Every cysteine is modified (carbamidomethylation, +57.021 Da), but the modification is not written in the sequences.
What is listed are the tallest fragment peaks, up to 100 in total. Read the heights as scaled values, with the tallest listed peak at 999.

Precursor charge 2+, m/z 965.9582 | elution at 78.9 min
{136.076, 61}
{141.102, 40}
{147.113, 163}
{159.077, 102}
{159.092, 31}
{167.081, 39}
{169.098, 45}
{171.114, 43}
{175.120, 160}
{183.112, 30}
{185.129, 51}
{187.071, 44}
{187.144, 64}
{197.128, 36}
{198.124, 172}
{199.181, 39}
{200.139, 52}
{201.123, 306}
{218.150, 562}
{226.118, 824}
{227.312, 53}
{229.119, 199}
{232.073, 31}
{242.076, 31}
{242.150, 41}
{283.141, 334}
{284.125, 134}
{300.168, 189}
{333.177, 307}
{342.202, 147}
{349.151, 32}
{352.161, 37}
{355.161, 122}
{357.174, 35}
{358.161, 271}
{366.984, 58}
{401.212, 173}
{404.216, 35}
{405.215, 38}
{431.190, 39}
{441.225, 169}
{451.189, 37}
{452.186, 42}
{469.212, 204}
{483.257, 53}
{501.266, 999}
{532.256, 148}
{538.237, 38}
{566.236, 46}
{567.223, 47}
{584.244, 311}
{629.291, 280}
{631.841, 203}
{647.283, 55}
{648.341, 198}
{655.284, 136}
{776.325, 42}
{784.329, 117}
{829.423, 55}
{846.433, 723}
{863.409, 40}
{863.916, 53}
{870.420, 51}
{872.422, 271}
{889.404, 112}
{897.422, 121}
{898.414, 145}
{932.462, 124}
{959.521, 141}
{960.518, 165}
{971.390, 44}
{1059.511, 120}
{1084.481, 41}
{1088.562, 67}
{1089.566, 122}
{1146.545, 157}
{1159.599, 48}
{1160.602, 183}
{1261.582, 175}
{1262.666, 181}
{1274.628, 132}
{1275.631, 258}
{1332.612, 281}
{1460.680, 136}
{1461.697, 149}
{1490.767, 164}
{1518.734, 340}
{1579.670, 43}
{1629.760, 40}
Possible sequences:
- DIELQADSGLLEDMPER: 99%
Mods: none
Intensity explained: 18%
Bond coverage: 13 of 16
Organism: Myxococcus xanthus
Precursor neutral mass: 1929.902 Da
Order taken from the database: D1-I2, G9-L10, P15-E16
Peak labels: 175.120 (y1) | 201.123 (a2) | 229.119 (b2) | 358.161 (b3) | 401.212 (y3) | 532.256 (y4) | 647.283 (y5) | 776.325 (y6) | 889.404 (y7) | 1059.511 (y9) | 1146.545 (y10) | 1261.582 (y11) | 1332.612 (y12) | 1460.680 (y13)
Likely co-fragmented peptide: DAPQGWDAELPTFPADAK (2+, m/z 964.96): 147.113 (y1) | 187.071 (b2) | 218.150 (y2) | 284.125 (b3) | 333.177 (y3) | 404.216 (y4) | 501.266 (y5) | 648.341 (y6) | 655.284 (b6) | 846.433 (y8) | 959.521 (y9) | 1088.562 (y10) | 1159.599 (y11) | 1274.628 (y12)

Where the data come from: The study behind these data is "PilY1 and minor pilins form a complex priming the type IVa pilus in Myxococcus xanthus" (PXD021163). The specimen is from Myxococcus xanthus DK 1622. The sample: strain: DK1622 derivative. The digestion used trypsin. Instrument | Q Exactive.